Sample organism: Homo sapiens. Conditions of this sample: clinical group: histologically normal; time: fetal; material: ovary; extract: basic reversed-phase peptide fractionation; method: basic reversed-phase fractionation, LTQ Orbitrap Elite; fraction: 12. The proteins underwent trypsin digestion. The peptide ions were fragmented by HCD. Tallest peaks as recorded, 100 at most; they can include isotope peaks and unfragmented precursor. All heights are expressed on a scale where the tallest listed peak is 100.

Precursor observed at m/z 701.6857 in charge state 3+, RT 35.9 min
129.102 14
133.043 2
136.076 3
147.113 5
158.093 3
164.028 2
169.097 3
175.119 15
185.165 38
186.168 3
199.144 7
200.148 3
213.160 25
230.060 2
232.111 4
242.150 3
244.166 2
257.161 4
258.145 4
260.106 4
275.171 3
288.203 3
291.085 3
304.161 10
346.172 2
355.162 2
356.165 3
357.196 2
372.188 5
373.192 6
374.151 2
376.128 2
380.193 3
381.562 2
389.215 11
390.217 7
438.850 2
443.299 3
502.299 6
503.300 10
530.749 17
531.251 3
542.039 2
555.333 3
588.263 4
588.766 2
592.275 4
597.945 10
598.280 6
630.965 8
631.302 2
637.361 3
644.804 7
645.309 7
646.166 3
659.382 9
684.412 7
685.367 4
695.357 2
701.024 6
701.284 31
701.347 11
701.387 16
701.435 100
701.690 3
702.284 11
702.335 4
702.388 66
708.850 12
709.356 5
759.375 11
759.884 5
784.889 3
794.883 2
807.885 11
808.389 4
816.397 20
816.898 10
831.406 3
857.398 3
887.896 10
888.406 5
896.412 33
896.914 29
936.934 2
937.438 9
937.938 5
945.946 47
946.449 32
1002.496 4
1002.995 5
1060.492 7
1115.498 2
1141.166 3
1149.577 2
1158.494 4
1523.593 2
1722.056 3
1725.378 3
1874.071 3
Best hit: VIVC(cam)NTKLDNNWGREER
Estimated confidence: 0.99
Modifications: carbamidomethylation on C4
Precursor error: +1.2 ppm
Protein match: Galectin-3 (LGALS3, P17931)
Species: Homo sapiens
Precursor neutral mass: 2102.035 Da
Residues the ladder does not order: N10-E15
Fragment ions: 945.946 [y15^2+], 185.165 [a2], 896.412 [y14^2+], 946.449 [y15^2+ isotope], 896.914 [y14^2+ isotope], 213.160 [b2], 816.397 [y13^2+], 530.749 [y8^2+], 175.119 [y1], 708.850 [y11^2+], 759.375 [y12^2+], 807.885 [y13-17^2+], 597.945 [y14^3+], 816.898 [y13^2+ isotope], 304.161 [y2], 887.896 [y14-17^2+], 937.438 [y15-17^2+], 630.965 [y15^3+], 1060.492 [y8], 644.804 [y10^2+], 645.309 [y10^2+ isotope], 373.192 [IVC(cam) internal], 598.280 [y14^3+ isotope], 709.356 [y11^2+ isotope], 937.938 [y15-17^2+ isotope], 1002.995 [y16^2+ isotope], 1002.496 [y16^2+], 1158.494 [y9-17], 260.106 [VC(cam) internal], 808.389 [y13-17^2+ isotope], 588.263 [y9^2+], 232.111 [VC(cam)-28 internal], 158.093 [y1-17], 186.168 [a2 isotope], 531.251 [y8^2+ isotope], 631.302 [y15^3+ isotope], 374.151 [VC(cam)N internal], 588.766 [y9^2+ isotope], 376.128 [C(cam)NT internal], 133.043 [imm(C(cam))], 936.934 [y15-18^2+]